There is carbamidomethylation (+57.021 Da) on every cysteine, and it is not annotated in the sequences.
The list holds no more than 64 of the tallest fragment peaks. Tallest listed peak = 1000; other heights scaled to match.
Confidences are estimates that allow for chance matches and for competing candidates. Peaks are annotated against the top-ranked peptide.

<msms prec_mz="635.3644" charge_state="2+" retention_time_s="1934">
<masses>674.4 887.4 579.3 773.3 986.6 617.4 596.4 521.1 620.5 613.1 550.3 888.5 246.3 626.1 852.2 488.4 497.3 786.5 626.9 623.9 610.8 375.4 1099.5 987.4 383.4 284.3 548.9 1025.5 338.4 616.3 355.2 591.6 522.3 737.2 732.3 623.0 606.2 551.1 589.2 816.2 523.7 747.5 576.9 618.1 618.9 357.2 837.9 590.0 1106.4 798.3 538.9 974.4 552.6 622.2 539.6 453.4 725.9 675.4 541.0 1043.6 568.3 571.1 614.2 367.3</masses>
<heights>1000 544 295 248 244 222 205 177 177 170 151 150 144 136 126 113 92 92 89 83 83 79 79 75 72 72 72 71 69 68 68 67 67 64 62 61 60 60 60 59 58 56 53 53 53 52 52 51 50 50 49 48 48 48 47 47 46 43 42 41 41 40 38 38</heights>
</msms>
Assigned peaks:
ion	m/z
y2 +AR	246.3
y3 +E	375.4
y4 +L	488.4
y5 +E	617.4
y6 +G	674.4
y7 +V	773.3
y8 +N	887.4
y9 +V	986.6
y10^2+ +L	550.3
b3 +VAL	284.3
b4 +V	383.4
b5 +N	497.3
b6 +V	596.4
y3-18	357.2
b6-17	579.3
a4	355.2
y6 13C	675.4
y8 13C	888.5
y9 13C	987.4
First choice: VALVNVGELEAR
P(correct): 0.99
PTMs: none
Chemical formula: C55H96N16O18
Explained intensity: 56%
Taxon: Trypanosoma brucei
Neutral mass: 1268.714 Da
Stretches of unproven order: V1-A2, A11-R12

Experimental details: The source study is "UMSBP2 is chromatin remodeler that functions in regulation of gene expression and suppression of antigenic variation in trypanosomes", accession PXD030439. This one is from Trypanosoma brucei. Sample details: material: cell lysate; treatment: affinity pull-down with TbUMSBP2 bait; extract: high-salt eluate, SDS-PAGE gel band, tryptic digest. The sample was digested using trypsin. Instrument: LTQ Orbitrap, CID. Fragments were measured at unit resolution, so match them within 0.5 m/z.